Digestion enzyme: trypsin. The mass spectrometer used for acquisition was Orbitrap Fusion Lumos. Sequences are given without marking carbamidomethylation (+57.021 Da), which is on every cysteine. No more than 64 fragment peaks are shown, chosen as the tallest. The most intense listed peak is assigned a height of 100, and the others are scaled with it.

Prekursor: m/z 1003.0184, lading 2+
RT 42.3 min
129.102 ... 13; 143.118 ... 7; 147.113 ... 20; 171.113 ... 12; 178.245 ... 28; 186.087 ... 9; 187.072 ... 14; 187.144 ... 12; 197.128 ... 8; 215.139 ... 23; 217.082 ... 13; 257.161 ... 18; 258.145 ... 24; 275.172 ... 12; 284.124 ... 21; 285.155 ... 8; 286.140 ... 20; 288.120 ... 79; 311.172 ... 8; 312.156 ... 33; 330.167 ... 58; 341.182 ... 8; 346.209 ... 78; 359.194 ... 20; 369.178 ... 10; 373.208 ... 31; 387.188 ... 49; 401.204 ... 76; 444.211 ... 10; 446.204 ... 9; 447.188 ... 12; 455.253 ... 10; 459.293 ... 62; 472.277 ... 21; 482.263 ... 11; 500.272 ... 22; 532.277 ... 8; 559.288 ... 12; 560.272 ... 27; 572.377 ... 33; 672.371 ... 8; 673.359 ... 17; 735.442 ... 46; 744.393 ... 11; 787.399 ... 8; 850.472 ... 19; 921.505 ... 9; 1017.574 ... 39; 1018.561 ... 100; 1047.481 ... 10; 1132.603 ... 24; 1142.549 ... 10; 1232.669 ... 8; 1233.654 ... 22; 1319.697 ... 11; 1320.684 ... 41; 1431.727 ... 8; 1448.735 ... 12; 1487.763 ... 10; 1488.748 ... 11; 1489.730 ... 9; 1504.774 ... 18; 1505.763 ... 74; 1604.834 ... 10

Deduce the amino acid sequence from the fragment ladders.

Since the precursor at m/z 1003.0184 has charge 2+, its neutral mass is 2004.022 Da.

y series, read from the C-terminus, beginning at water plus a proton (19.018):
y1 147.113: +128.095 = K
y2 275.172: +128.059 = Q
y3 346.209: +71.037 = A
y4 459.293: +113.084 = L/I
y5 572.377: +113.084 = L/I
y6 735.442: +163.065 = Y
y7 850.472: +115.030 = possibly D
y8 921.505: +71.033 = A
y9 1018.561: +97.056 = P
y10 1132.603: +114.042 = N
y11 1233.654: +101.051 = T
y12 1320.684: +87.030 = S
y13 1448.735: +128.051 = Q
y14 1505.763: +57.028 = G
y15 1604.834: +99.071 = V
Taking the last y ion from MH+ leaves 400.20 = residues not identified by this step

b series | from N-terminus | start H+ (1.007):
b2 215.139: +214.132 = a gap consistent with L/I + T
b3 330.167: +115.028 = D
b4 401.204: +71.037 = A
b5 500.272: +99.068 = V

So far the sequence reads (214.132 Da)DAVGQSTNPA(115.030 Da)YLLAQK, with masses in place of the unread parts. Each L may be isoleucine.

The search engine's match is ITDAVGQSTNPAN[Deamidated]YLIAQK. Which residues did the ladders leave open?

214.132 = IT (calculated 214.132)
115.030 = N[Deamidated] (calculated 115.027)
Peptide mass: 2004.016 Da (calculated).

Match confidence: almost certain
Ions assigned:
ion	m/z
y_1-H2O	129.102
AV-CO internal	143.118
y_1	147.113
AV internal	171.113
GQ internal	186.087
DA internal	187.072
a_2	187.144
b_2-H2O	197.128
b_2	215.139
TD internal	217.082
y_2-H2O	257.161
y_2-NH3	258.145
y_2	275.172
PAN[Deamidated] internal	284.124
VGQ internal	285.155
DAV internal	286.140
TDA internal	288.120
b_3-H2O	312.156
b_3	330.167
y_3	346.209
a_4	373.208
TDAV internal	387.188
b_4	401.204
PAN[Deamidated]Y internal	447.188
y_4	459.293
a_5	472.277
b_5-H2O	482.263
b_5	500.272
PAN[Deamidated]YL internal	560.272
y_5	572.377
PAN[Deamidated]YLI internal	673.359
y_6	735.442
y_7	850.472
y_8	921.505
y_9	1018.561
y_10	1132.603
y_11	1233.654
y_12	1320.684
y_13	1448.735
y_14-H2O	1487.763
y_14-NH3	1488.748
y_14	1505.763
y_15	1604.834